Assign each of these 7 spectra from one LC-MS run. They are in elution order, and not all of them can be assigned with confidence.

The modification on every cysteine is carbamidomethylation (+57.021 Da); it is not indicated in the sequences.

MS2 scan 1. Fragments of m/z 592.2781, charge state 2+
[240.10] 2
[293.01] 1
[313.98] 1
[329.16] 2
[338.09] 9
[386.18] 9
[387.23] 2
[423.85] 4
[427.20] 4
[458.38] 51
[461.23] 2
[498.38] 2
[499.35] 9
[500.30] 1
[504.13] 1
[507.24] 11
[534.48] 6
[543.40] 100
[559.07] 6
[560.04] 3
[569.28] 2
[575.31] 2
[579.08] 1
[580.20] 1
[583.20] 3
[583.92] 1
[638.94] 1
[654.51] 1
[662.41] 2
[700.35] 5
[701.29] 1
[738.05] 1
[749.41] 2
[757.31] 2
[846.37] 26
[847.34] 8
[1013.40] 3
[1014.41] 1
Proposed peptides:
- GLS(ph)PSYLGGPR 0.99
PTMs: phosphorylation on S3
Molecular formula: C49H79N14O18P
Source protein: Death-inducer obliterator 1 (Dido1, Q8C9B9)
Residues: 1838-1848
Taxon: Mus musculus
Peak labels:
[240.10] 2 b3-H3PO4
[293.01] 1 unassigned
[313.98] 1 unassigned
[329.16] 2 y3
[338.09] 9 b3
[386.18] 9 y4
[387.23] 2 y4 13C
[423.85] 4 y8 2+
[427.20] 4 unassigned
[458.38] 51 y9-H3PO4 2+
[461.23] 2 unassigned
[498.38] 2 unassigned
[499.35] 9 y5
[500.30] 1 y5 13C
[504.13] 1 unassigned
[507.24] 11 y9 2+
[534.48] 6 unassigned
[543.40] 100 prec-H3PO4 2+
[559.07] 6 unassigned
[560.04] 3 unassigned
[569.28] 2 unassigned
[575.31] 2 unassigned
[579.08] 1 unassigned
[580.20] 1 unassigned
[583.20] 3 prec-H2O 2+
[583.92] 1 unassigned
[638.94] 1 unassigned
[654.51] 1 unassigned
[662.41] 2 unassigned
[700.35] 5 b7-H3PO4
[701.29] 1 b7-H3PO4 13C
[738.05] 1 unassigned
[749.41] 2 unassigned
[757.31] 2 b8-H3PO4
[846.37] 26 y8
[847.34] 8 y8 13C
[1013.40] 3 y9
[1014.41] 1 y9 13C

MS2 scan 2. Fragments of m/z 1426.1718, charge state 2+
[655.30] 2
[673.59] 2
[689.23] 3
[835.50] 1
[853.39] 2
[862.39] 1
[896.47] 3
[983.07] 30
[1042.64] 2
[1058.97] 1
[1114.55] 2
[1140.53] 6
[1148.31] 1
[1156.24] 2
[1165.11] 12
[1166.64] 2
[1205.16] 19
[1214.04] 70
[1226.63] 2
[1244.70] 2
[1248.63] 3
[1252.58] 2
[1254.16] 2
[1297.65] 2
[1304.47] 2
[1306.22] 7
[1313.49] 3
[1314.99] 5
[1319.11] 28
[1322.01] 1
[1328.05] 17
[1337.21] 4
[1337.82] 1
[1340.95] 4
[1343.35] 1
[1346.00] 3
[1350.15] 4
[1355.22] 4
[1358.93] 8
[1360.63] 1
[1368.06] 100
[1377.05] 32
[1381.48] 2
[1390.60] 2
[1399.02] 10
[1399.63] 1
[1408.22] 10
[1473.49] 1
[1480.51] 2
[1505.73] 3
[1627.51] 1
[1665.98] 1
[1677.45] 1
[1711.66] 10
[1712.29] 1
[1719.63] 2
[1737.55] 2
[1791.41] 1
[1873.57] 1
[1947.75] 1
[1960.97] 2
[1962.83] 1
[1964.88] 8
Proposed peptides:
- AVSS(ph)PPTS(ph)PRPGSAATISSSASNIVPPR 0.80
- something unlisted 0.20
Peak labels:
[655.30] 2 unassigned
[673.59] 2 unassigned
[689.23] 3 unassigned
[835.50] 1 unassigned
[853.39] 2 y8
[862.39] 1 unassigned
[896.47] 3 unassigned
[983.07] 30 y20 2+
[1042.64] 2 unassigned
[1058.97] 1 unassigned
[1114.55] 2 y11
[1140.53] 6 b10
[1148.31] 1 unassigned
[1156.24] 2 unassigned
[1165.11] 12 y24-H3PO4 2+
[1166.64] 2 unassigned
[1205.16] 19 y24-H2O 2+
[1214.04] 70 y24 2+
[1226.63] 2 unassigned
[1244.70] 2 unassigned
[1248.63] 3 y25-H3PO4 2+
[1252.58] 2 unassigned
[1254.16] 2 unassigned
[1297.65] 2 unassigned
[1304.47] 2 unassigned
[1306.22] 7 unassigned
[1313.49] 3 unassigned
[1314.99] 5 unassigned
[1319.11] 28 unassigned
[1322.01] 1 unassigned
[1328.05] 17 unassigned
[1337.21] 4 unassigned
[1337.82] 1 unassigned
[1340.95] 4 y26 2+
[1343.35] 1 unassigned
[1346.00] 3 unassigned
[1350.15] 4 unassigned
[1355.22] 4 unassigned
[1358.93] 8 unassigned
[1360.63] 1 unassigned
[1368.06] 100 unassigned
[1377.05] 32 prec-H3PO4 2+
[1381.48] 2 unassigned
[1390.60] 2 unassigned
[1399.02] 10 unassigned
[1399.63] 1 unassigned
[1408.22] 10 unassigned
[1473.49] 1 unassigned
[1480.51] 2 unassigned
[1505.73] 3 unassigned
[1627.51] 1 unassigned
[1665.98] 1 unassigned
[1677.45] 1 unassigned
[1711.66] 10 y18
[1712.29] 1 unassigned
[1719.63] 2 unassigned
[1737.55] 2 unassigned
[1791.41] 1 unassigned
[1873.57] 1 unassigned
[1947.75] 1 unassigned
[1960.97] 2 unassigned
[1962.83] 1 unassigned
[1964.88] 8 y20

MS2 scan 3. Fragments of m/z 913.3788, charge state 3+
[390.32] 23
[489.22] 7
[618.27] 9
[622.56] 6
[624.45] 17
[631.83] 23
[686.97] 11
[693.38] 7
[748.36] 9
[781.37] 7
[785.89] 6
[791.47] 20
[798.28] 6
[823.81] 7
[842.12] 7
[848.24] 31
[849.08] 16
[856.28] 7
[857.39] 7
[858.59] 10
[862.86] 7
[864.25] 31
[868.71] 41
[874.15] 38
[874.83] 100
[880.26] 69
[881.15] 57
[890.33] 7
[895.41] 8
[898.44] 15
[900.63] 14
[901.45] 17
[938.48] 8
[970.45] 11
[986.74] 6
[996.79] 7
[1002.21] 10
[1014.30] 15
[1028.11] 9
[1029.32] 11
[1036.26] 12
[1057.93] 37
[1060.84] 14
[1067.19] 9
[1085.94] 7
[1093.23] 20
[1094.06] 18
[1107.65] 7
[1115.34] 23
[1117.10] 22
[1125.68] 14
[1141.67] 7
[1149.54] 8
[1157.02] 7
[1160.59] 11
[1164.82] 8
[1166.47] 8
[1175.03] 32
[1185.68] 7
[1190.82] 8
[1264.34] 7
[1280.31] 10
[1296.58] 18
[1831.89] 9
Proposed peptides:
- LAALALASSENS(ph)ST(ph)PEECEEVNEK 0.45
- LAALALASSENSS(ph)T(ph)PEECEEVNEK 0.30
- LAALALASSENS(ph)S(ph)TPEECEEVNEK 0.20
Too few site-determining ions to place the modification firmly.
Source protein: Nucleolar protein 56 (Nop56, Q9D6Z1)
Residues: 454-477
Taxon: Mus musculus
Peak labels under the best match:
[390.32] 23 y3
[489.22] 7 y4
[618.27] 9 y5
[622.56] 6 unassigned
[624.45] 17 b7
[631.83] 23 y10 2+
[686.97] 11 unassigned
[693.38] 7 b8-H2O
[748.36] 9 unassigned
[781.37] 7 unassigned
[785.89] 6 unassigned
[791.47] 20 unassigned
[798.28] 6 b9
[823.81] 7 unassigned
[842.12] 7 unassigned
[848.24] 31 unassigned
[849.08] 16 unassigned
[856.28] 7 unassigned
[857.39] 7 unassigned
[858.59] 10 unassigned
[862.86] 7 unassigned
[864.25] 31 unassigned
[868.71] 41 unassigned
[874.15] 38 unassigned
[874.83] 100 unassigned
[880.26] 69 prec-H3PO4 3+
[881.15] 57 unassigned
[890.33] 7 y7-NH3
[895.41] 8 unassigned
[898.44] 15 unassigned
[900.63] 14 unassigned
[901.45] 17 unassigned
[938.48] 8 unassigned
[970.45] 11 unassigned
[986.74] 6 unassigned
[996.79] 7 b18 2+
[1002.21] 10 unassigned
[1014.30] 15 y16 2+
[1028.11] 9 unassigned
[1029.32] 11 unassigned
[1036.26] 12 y8
[1057.93] 37 y17 2+
[1060.84] 14 b19 2+
[1067.19] 9 unassigned
[1085.94] 7 unassigned
[1093.23] 20 y18 2+
[1094.06] 18 unassigned
[1107.65] 7 unassigned
[1115.34] 23 unassigned
[1117.10] 22 unassigned
[1125.68] 14 b20 2+
[1141.67] 7 unassigned
[1149.54] 8 unassigned
[1157.02] 7 unassigned
[1160.59] 11 unassigned
[1164.82] 8 unassigned
[1166.47] 8 unassigned
[1175.03] 32 b21 2+
[1185.68] 7 y20 2+
[1190.82] 8 unassigned
[1264.34] 7 y23-H3PO4 2+
[1280.31] 10 unassigned
[1296.58] 18 b23 2+
[1831.89] 9 b17

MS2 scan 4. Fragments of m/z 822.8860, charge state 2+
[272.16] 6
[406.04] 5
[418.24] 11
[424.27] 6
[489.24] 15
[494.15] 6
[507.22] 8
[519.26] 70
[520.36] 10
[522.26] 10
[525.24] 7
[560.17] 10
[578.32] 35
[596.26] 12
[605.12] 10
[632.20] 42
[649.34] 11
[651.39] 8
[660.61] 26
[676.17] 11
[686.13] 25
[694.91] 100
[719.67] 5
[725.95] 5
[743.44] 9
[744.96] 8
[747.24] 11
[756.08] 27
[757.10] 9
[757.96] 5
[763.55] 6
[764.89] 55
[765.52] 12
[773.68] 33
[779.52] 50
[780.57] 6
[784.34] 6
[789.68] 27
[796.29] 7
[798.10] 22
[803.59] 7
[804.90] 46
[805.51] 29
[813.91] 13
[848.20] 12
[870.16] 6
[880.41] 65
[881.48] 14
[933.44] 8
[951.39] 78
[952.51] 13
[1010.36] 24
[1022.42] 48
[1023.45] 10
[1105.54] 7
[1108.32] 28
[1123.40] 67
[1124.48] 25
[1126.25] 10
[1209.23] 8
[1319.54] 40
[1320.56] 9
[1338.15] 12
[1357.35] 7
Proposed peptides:
- ASS(ph)PVTAATFITENR 0.95
PTMs: phosphorylation on S3
Molecular formula: C67H110N19O27P
Source protein: Anillin (Anln, Q8K298)
Residues: 291-305
Taxon: Mus musculus
Peak labels:
[272.16] 6 y2-NH3
[406.04] 5 b4-NH3
[418.24] 11 y3
[424.27] 6 b5-H3PO4
[489.24] 15 unassigned
[494.15] 6 a5
[507.22] 8 unassigned
[519.26] 70 y4
[520.36] 10 y4 13C
[522.26] 10 b5
[525.24] 7 b6-H3PO4
[560.17] 10 unassigned
[578.32] 35 unassigned
[596.26] 12 b7-H3PO4
[605.12] 10 b6-H2O
[632.20] 42 y5
[649.34] 11 unassigned
[651.39] 8 y12-H2O 2+
[660.61] 26 y12 2+
[676.17] 11 b7-H2O
[686.13] 25 unassigned
[694.91] 100 y13-H3PO4 2+
[719.67] 5 unassigned
[725.95] 5 unassigned
[743.44] 9 unassigned
[744.96] 8 unassigned
[747.24] 11 b8-H2O
[756.08] 27 unassigned
[757.10] 9 unassigned
[757.96] 5 unassigned
[763.55] 6 unassigned
[764.89] 55 unassigned
[765.52] 12 unassigned
[773.68] 33 prec-H3PO4 2+
[779.52] 50 y6
[780.57] 6 y6 13C
[784.34] 6 unassigned
[789.68] 27 unassigned
[796.29] 7 unassigned
[798.10] 22 unassigned
[803.59] 7 unassigned
[804.90] 46 unassigned
[805.51] 29 unassigned
[813.91] 13 prec-H2O 2+
[848.20] 12 b9-H2O
[870.16] 6 unassigned
[880.41] 65 y7
[881.48] 14 y7 13C
[933.44] 8 y8-H2O
[951.39] 78 y8
[952.51] 13 y8 13C
[1010.36] 24 unassigned
[1022.42] 48 y9
[1023.45] 10 y9 13C
[1105.54] 7 y10-H2O
[1108.32] 28 b11-H2O
[1123.40] 67 y10
[1124.48] 25 y10 13C
[1126.25] 10 b11
[1209.23] 8 unassigned
[1319.54] 40 y12
[1320.56] 9 y12 13C
[1338.15] 12 unassigned
[1357.35] 7 unassigned

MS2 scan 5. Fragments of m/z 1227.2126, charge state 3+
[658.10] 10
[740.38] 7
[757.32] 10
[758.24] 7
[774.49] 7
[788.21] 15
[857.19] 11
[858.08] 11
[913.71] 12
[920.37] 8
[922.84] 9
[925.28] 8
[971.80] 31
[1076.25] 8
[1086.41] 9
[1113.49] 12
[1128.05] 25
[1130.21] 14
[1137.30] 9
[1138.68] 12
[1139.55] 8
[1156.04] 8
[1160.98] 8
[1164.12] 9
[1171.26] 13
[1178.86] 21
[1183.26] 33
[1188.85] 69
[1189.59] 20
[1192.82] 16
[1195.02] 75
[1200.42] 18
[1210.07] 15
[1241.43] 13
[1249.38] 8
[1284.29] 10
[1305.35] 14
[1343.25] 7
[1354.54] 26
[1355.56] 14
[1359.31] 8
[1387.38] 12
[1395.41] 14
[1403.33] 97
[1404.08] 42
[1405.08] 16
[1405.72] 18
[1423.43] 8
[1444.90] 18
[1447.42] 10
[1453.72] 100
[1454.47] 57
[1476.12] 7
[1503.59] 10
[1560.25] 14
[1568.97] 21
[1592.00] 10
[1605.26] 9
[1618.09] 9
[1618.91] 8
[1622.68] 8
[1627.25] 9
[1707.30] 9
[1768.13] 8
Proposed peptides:
- VAEFNNVTPLS(ph)EEEVTSVKDMS(ph)PSAETEAPLAK 0.35
- VAEFNNVTPLS(ph)EEEVTS(ph)VKDMSPSAETEAPLAK 0.15
- VAEFNNVTPLSEEEVTS(ph)VKDMS(ph)PSAETEAPLAK 0.10
- VAEFNNVTPLS(ph)EEEVT(ph)SVKDMSPSAETEAPLAK 0.10
- something unlisted 0.30
Too few site-determining ions to place the modification firmly.
Peak labels under the best match:
[658.10] 10 unassigned
[740.38] 7 unassigned
[757.32] 10 b7-NH3
[758.24] 7 unassigned
[774.49] 7 b7
[788.21] 15 unassigned
[857.19] 11 unassigned
[858.08] 11 unassigned
[913.71] 12 unassigned
[920.37] 8 b16 2+
[922.84] 9 unassigned
[925.28] 8 unassigned
[971.80] 31 y18 2+
[1076.25] 8 unassigned
[1086.41] 9 unassigned
[1113.49] 12 y11
[1128.05] 25 unassigned
[1130.21] 14 unassigned
[1137.30] 9 unassigned
[1138.68] 12 unassigned
[1139.55] 8 unassigned
[1156.04] 8 unassigned
[1160.98] 8 unassigned
[1164.12] 9 unassigned
[1171.26] 13 unassigned
[1178.86] 21 unassigned
[1183.26] 33 unassigned
[1188.85] 69 unassigned
[1189.59] 20 unassigned
[1192.82] 16 unassigned
[1195.02] 75 prec-H3PO4 3+
[1200.42] 18 b21 2+
[1210.07] 15 unassigned
[1241.43] 13 unassigned
[1249.38] 8 y23-H3PO4 2+
[1284.29] 10 b22 2+
[1305.35] 14 unassigned
[1343.25] 7 unassigned
[1354.54] 26 y24 2+ or y25-H3PO4 2+
[1355.56] 14 unassigned
[1359.31] 8 unassigned
[1387.38] 12 unassigned
[1395.41] 14 unassigned
[1403.33] 97 y25 2+
[1404.08] 42 unassigned
[1405.08] 16 unassigned
[1405.72] 18 unassigned
[1423.43] 8 unassigned
[1444.90] 18 unassigned
[1447.42] 10 unassigned
[1453.72] 100 y26 2+
[1454.47] 57 unassigned
[1476.12] 7 b26 2+
[1503.59] 10 y27 2+
[1560.25] 14 y28 2+
[1568.97] 21 unassigned
[1592.00] 10 unassigned
[1605.26] 9 unassigned
[1618.09] 9 unassigned
[1618.91] 8 unassigned
[1622.68] 8 b14-NH3
[1627.25] 9 unassigned
[1707.30] 9 unassigned
[1768.13] 8 unassigned

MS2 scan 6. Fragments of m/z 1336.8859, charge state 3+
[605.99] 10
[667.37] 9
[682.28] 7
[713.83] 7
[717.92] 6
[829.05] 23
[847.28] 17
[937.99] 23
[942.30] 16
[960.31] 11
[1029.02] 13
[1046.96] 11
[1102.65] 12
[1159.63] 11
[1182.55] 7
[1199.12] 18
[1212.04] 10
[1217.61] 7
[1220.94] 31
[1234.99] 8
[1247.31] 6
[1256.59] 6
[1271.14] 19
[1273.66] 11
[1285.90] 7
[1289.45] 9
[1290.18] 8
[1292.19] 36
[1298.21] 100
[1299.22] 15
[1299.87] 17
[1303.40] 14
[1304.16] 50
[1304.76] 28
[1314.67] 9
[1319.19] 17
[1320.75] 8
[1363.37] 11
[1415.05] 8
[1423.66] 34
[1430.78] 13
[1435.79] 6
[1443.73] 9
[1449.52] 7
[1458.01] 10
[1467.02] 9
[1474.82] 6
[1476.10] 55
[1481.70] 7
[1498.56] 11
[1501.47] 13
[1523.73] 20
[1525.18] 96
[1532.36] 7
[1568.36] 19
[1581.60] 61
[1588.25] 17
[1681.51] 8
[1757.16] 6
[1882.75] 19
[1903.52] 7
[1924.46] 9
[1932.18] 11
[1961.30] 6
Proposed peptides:
- SQEDEEEISTS(ph)PGVSEFVS(ph)DAFDTCSLNQEDLRK 0.35
- SQEDEEEISTS(ph)PGVS(ph)EFVSDAFDTCSLNQEDLRK 0.25
- SQEDEEEISTS(ph)PGVSEFVSDAFDTCS(ph)LNQEDLRK 0.15
- something unlisted 0.25
Too few site-determining ions to place the modification firmly.
Peak labels under the best match:
[605.99] 10 unassigned
[667.37] 9 unassigned
[682.28] 7 y11 2+
[713.83] 7 unassigned
[717.92] 6 unassigned
[829.05] 23 unassigned
[847.28] 17 b7
[937.99] 23 unassigned
[942.30] 16 b8-H2O
[960.31] 11 b8
[1029.02] 13 unassigned
[1046.96] 11 unassigned
[1102.65] 12 y9
[1159.63] 11 unassigned
[1182.55] 7 unassigned
[1199.12] 18 unassigned
[1212.04] 10 y20-H2O 2+
[1217.61] 7 unassigned
[1220.94] 31 y20 2+
[1234.99] 8 unassigned
[1247.31] 6 unassigned
[1256.59] 6 unassigned
[1271.14] 19 unassigned
[1273.66] 11 unassigned
[1285.90] 7 unassigned
[1289.45] 9 unassigned
[1290.18] 8 y22-H2O 2+
[1292.19] 36 unassigned
[1298.21] 100 unassigned
[1299.22] 15 unassigned
[1299.87] 17 unassigned
[1303.40] 14 unassigned
[1304.16] 50 prec-H3PO4 3+
[1304.76] 28 unassigned
[1314.67] 9 b23-H2O 2+ or b12-H3PO4
[1319.19] 17 unassigned
[1320.75] 8 unassigned
[1363.37] 11 unassigned
[1415.05] 8 unassigned
[1423.66] 34 unassigned
[1430.78] 13 unassigned
[1435.79] 6 unassigned
[1443.73] 9 unassigned
[1449.52] 7 unassigned
[1458.01] 10 unassigned
[1467.02] 9 unassigned
[1474.82] 6 unassigned
[1476.10] 55 y26-H3PO4 2+
[1481.70] 7 y25 2+
[1498.56] 11 unassigned
[1501.47] 13 unassigned
[1523.73] 20 unassigned
[1525.18] 96 y26 2+
[1532.36] 7 unassigned
[1568.36] 19 b14
[1581.60] 61 y27 2+
[1588.25] 17 unassigned
[1681.51] 8 unassigned
[1757.16] 6 unassigned
[1882.75] 19 b33-H3PO4 2+
[1903.52] 7 unassigned
[1924.46] 9 unassigned
[1932.18] 11 b33 2+
[1961.30] 6 y33 2+

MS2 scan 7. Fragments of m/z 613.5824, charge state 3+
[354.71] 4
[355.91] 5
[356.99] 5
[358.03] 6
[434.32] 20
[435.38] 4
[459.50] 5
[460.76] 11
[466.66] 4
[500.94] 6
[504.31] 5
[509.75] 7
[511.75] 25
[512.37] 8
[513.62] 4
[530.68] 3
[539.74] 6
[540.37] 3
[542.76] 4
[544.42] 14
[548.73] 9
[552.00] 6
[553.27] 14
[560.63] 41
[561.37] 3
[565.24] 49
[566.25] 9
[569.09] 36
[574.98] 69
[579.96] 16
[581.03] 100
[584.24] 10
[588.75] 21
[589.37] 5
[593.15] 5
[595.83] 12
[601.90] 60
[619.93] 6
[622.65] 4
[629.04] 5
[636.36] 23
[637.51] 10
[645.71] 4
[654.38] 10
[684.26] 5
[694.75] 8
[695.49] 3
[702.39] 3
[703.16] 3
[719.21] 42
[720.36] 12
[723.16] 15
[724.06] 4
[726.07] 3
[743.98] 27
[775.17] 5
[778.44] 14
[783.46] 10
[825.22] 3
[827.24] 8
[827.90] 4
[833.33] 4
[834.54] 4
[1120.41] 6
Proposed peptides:
- GQS(ph)PRIS(ph)ETSAMCVR 0.50
- GQS(ph)PRISET(ph)SAMCVR 0.45
Too few site-determining ions to place the modification firmly.
Source protein: Synaptonemal complex protein 2 (Sycp2, Q9CUU3)
Residues: 1138-1152
Taxon: Mus musculus
Peak labels under the best match:
[354.71] 4 unassigned
[355.91] 5 unassigned
[356.99] 5 unassigned
[358.03] 6 unassigned
[434.32] 20 y3
[435.38] 4 y3 13C
[459.50] 5 b8-H3PO4 2+
[460.76] 11 unassigned
[466.66] 4 unassigned
[500.94] 6 unassigned
[504.31] 5 unassigned
[509.75] 7 b9-H3PO4 2+
[511.75] 25 y9-H3PO4 2+
[512.37] 8 unassigned
[513.62] 4 unassigned
[530.68] 3 unassigned
[539.74] 6 unassigned
[540.37] 3 unassigned
[542.76] 4 unassigned
[544.42] 14 unassigned
[548.73] 9 unassigned
[552.00] 6 unassigned
[553.27] 14 b10-H3PO4 2+
[560.63] 41 y9 2+
[561.37] 3 unassigned
[565.24] 49 y4
[566.25] 9 y4 13C
[569.09] 36 unassigned
[574.98] 69 unassigned
[579.96] 16 unassigned
[581.03] 100 prec-H3PO4 3+
[584.24] 10 unassigned
[588.75] 21 b11-H3PO4 2+ or y14-H2O 3+
[589.37] 5 unassigned
[593.15] 5 unassigned
[595.83] 12 unassigned
[601.90] 60 b10 2+
[619.93] 6 unassigned
[622.65] 4 unassigned
[629.04] 5 unassigned
[636.36] 23 y5
[637.51] 10 y5 13C
[645.71] 4 unassigned
[654.38] 10 b12-H3PO4 2+
[684.26] 5 unassigned
[694.75] 8 unassigned
[695.49] 3 unassigned
[702.39] 3 unassigned
[703.16] 3 unassigned
[719.21] 42 b6
[720.36] 12 b6 13C
[723.16] 15 y6
[724.06] 4 y6 13C
[726.07] 3 unassigned
[743.98] 27 y12 2+
[775.17] 5 unassigned
[778.44] 14 y13-H3PO4 2+
[783.46] 10 b13 2+
[825.22] 3 unassigned
[827.24] 8 y13 2+
[827.90] 4 unassigned
[833.33] 4 unassigned
[834.54] 4 unassigned
[1120.41] 6 y9

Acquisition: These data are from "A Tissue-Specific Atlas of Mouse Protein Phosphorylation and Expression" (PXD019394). This sample is of Mus musculus origin. Part of a tissue atlas of mouse protein expression and phosphorylation across nine tissues. These runs hold brain protein expression profiled by GeLC-MS, with 12 gel slices, and testis phosphoproteome profiled by SCX fractionation and IMAC enrichment, with 12 fractions each injected twice. Conditions of this sample: run type: fraction series; material: testis; extract: phosphopeptides, SCX-IMAC enrichment; fraction: 4. The proteins were cleaved with trypsin. MS instrument: LTQ Orbitrap | fragmentation: CID. Low-resolution MS/MS; allow 0.5 m/z on fragment masses.